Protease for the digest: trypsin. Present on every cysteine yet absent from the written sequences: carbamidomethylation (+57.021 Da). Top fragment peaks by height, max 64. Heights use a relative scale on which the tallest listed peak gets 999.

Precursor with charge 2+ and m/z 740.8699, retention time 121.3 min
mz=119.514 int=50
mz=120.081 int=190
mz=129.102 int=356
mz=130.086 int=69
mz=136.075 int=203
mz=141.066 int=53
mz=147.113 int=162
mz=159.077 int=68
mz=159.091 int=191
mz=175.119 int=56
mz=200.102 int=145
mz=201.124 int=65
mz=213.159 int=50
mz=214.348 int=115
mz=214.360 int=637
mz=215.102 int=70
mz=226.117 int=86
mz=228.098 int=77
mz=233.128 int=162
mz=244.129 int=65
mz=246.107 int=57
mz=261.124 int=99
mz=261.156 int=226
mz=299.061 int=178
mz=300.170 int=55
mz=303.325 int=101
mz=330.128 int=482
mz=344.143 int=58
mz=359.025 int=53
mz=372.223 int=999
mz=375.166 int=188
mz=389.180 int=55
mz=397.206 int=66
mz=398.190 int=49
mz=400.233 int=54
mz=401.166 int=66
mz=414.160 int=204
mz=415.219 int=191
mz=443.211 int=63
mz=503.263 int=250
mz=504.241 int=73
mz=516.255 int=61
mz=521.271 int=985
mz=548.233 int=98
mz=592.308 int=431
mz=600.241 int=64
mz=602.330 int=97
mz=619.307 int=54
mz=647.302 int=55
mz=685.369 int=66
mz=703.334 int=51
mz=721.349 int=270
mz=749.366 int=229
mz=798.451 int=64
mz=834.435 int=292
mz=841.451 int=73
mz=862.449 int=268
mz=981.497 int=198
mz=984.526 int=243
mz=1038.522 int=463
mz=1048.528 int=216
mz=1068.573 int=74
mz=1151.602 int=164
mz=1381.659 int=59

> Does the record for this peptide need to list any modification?
Yes (deamidation on N2).

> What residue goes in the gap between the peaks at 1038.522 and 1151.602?
Gap of 113.080 observed, consistent with residue mass 113.084 for leucine or isoleucine (L/I).

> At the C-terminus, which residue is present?
Lysine [K].

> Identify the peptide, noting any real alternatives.
VN(+0.98)DLGFIEAPYNK, 99%

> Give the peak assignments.
y1 = 147.113, y2 = 261.156, y4 = 521.271, y5 = 592.308, y6 = 721.349, y7 = 834.435, y8 = 981.497, y9 = 1038.522, y10 = 1151.602, y12 = 1381.659, b2 = 215.102, b3 = 330.128, b4 = 443.211, b6 = 647.302, y1-H2O = 129.102, y1-NH3 = 130.086, y2-NH3 = 244.129, y4-H2O = 503.263, y4-NH3 = 504.241, y6-H2O = 703.334, a4 = 415.219, a6 = 619.307, PY-CO internal = 233.128, PY internal = 261.124, N(+0.98)DL internal = 344.143, PYN internal = 375.166, N(+0.98)DLG internal = 401.166, imm. F = 120.081, imm. Y = 136.075

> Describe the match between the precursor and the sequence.
The calculated m/z is 740.8696, so the error is +0.5 ppm.

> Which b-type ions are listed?
b2, b3, b4 and b6.